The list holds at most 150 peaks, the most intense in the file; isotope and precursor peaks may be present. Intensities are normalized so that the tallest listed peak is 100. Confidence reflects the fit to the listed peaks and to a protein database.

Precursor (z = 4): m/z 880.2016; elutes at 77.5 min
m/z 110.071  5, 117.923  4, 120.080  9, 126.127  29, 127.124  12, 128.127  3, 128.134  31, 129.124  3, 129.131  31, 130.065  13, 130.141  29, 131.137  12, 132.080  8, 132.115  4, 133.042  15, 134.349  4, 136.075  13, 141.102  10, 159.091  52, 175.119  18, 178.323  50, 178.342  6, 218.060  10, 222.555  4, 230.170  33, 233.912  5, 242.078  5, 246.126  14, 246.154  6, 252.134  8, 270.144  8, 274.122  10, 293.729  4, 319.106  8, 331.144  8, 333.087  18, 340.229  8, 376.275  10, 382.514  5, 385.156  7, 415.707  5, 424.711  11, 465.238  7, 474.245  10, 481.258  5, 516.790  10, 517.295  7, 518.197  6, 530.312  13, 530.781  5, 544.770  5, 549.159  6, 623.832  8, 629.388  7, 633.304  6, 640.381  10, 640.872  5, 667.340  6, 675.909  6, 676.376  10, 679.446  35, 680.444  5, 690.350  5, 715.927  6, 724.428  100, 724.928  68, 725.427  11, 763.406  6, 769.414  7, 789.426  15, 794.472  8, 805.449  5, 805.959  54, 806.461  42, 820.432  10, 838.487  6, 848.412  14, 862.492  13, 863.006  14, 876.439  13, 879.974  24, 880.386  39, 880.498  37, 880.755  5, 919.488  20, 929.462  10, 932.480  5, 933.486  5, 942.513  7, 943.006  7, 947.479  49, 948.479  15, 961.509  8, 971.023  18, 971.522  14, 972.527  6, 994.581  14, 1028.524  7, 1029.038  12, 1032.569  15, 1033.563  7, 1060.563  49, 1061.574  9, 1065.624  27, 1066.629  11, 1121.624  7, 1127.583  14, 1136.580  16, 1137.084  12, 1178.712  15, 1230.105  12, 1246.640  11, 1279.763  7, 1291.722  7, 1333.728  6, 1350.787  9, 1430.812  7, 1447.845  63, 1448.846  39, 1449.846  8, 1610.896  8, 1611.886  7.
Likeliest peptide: VGDK[TMT6plex]C[Carbamidomethyl]SAIWSEDGC[Carbamidomethyl]IYPATIASIDFK[TMT6plex]R (0.99)
Modified residues: a TMT 6/10/11-plex tag on K4, carbamidomethylation on C5, carbamidomethylation on C14 and a TMT 6/10/11-plex tag on K26
Molecular formula: C150[13C]8H247N37[15N]2O47S2
Calculated monoisotopic mass: 3516.7787 Da
Intensity explained: 74%
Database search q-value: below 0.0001
Protein: Survival motor neuron protein (SMN1, Q16637)
Matched peaks:
| m/z | ion |
|---|---|
| 120.080 | Imm-F |
| 126.127 | reporter |
| 127.124 | reporter |
| 128.127 | reporter |
| 128.134 | reporter |
| 129.131 | reporter |
| 130.141 | reporter |
| 131.137 | reporter |
| 133.042 | Imm-C(cam) |
| 136.075 | Imm-Y |
| 159.091 | Imm-W |
| 175.119 | y1 |
| 218.060 | internal GC[Carbamidomethyl] |
| 230.170 | whole tag |
| 246.126 | internal C[Carbamidomethyl]I-CO |
| 252.134 | internal PAT-H2O |
| 270.144 | internal PAT |
| 274.122 | internal C[Carbamidomethyl]I |
| 319.106 | internal C[Carbamidomethyl]SA |
| 331.144 | internal GC[Carbamidomethyl]I |
| 333.087 | internal DGC[Carbamidomethyl] |
| 340.229 | y3++ |
| 465.238 | b7-H2O++ |
| 474.245 | b7++ |
| 530.312 | internal GDK[TMT6plex] |
| 530.781 | b8++ |
| 623.832 | b9++ |
| 629.388 | b4 |
| 640.381 | y9++ |
| 667.340 | b10++ |
| 675.909 | y10++ |
| 679.446 | y3 |
| 680.444 | y3 isotope |
| 715.927 | y11-NH3++ |
| 724.428 | y11++ |
| 724.928 | y11++ isotope |
| 725.427 | y11++ 2nd isotope |
| 789.426 | b5 |
| 794.472 | y4 |
| 805.959 | y12++ |
| 806.461 | y12++ isotope |
| 862.492 | y13++ |
| 876.439 | b6 |
| 919.488 | a7 |
| 929.462 | b7-H2O |
| 942.513 | y14++ |
| 943.006 | y14++ isotope |
| 947.479 | b7 |
| 948.479 | b7 isotope |
| 971.023 | y15++ |
| 971.522 | y15++ isotope |
| 994.581 | y6 |
| 1028.524 | y16++ |
| 1032.569 | a8 |
| 1033.563 | a8 isotope |
| 1060.563 | b8 |
| 1061.574 | b8 isotope |
| 1065.624 | y7 |
| 1066.629 | y7 isotope |
| 1127.583 | y18-H2O++ |
| 1136.580 | y18++ |
| 1137.084 | y18++ isotope |
| 1178.712 | y8 |
| 1246.640 | b9 |
| 1279.763 | y9 |
| 1350.787 | y10 |
| 1430.812 | y11-NH3 |
| 1447.845 | y11 |
| 1448.846 | y11 isotope |
| 1449.846 | y11 2nd isotope |
| 1610.896 | y12 |
| 1611.886 | y12 isotope |

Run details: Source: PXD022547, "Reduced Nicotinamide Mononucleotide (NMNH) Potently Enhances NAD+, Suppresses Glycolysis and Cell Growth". The sample comes from Homo sapiens. Conditions of this sample: material: cultured cells. Peptides were produced with trypsin as the protease. Run on Orbitrap Fusion Lumos, fragmented with HCD.